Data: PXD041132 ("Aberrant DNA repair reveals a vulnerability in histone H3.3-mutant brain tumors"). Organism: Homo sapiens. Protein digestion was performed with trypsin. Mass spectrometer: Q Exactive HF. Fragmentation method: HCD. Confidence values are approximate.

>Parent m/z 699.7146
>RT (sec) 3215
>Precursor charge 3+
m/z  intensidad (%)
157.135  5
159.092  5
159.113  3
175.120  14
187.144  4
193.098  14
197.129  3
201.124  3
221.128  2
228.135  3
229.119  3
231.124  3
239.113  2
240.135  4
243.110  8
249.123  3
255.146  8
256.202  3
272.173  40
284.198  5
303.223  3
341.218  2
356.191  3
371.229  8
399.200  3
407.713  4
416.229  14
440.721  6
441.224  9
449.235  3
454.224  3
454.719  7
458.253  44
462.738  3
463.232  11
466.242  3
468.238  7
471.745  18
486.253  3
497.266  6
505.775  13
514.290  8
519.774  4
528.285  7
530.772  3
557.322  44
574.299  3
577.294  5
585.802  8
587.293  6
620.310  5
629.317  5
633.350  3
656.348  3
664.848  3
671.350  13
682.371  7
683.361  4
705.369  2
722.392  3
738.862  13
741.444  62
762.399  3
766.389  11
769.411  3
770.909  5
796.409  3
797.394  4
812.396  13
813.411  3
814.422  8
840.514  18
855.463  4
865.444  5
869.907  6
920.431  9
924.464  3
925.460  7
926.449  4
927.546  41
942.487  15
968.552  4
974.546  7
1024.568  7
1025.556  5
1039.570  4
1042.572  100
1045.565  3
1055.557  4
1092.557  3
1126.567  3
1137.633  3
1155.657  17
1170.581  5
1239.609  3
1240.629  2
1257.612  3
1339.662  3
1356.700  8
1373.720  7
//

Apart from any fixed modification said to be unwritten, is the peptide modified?
Yep: propionylation on K13.

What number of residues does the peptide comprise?
17 residues.

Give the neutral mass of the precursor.
2096.122 Da, i.e. (m/z − 1.00728) × 3.

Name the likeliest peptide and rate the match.
GYKHTLNQIDSVK[Propionyl]VWPR
Certainty: strong, 90%
Alternative assignments: -

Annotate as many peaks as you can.
ion	m/z
imm W	159.092
y1	175.120
a2	193.098
int ID-28	201.124
int LN	228.135
int ID	229.119
int HT	239.113
int NQ	243.110
y2-17	255.146
int VK[Propionyl]-28	256.202
y2	272.173
int VK[Propionyl]	284.198
y5^2	371.229
b7-17^2	399.200
b7^2	407.713
y3-17	441.224
y3	458.253
b8-18^2	462.738
b8-17^2	463.232
int HTLN	466.242
b4-18	468.238
b8^2	471.745
b4	486.253
b9-17^2	519.774
b9^2	528.285
y4	557.322
b10-17^2	577.294
b10^2	585.802
b5	587.293
b11-18^2	620.310
b11^2	629.317
y10-18^2	633.350
b6-18	682.371
b6-17	683.361
y5	741.444
b13-17^2	762.399
b13^2	770.909
b7-18	796.409
b7-17	797.394
b7	814.422
y6	840.514
b8-18	924.464
b8-17	925.460
y7	927.546
b8	942.487
y8-18	1024.568
y8-17	1025.556
y8	1042.572
b9	1055.557
y9	1155.657
b11-18	1239.609
b12-17	1339.662
b12	1356.700

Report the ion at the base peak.
m/z 1042.572 is due to y8, that is, the last 8 residues (DSVKVWPR), charge 1+.

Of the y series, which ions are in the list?
y1, y2, y3, y4, y5, y6, y7, y8 and y9.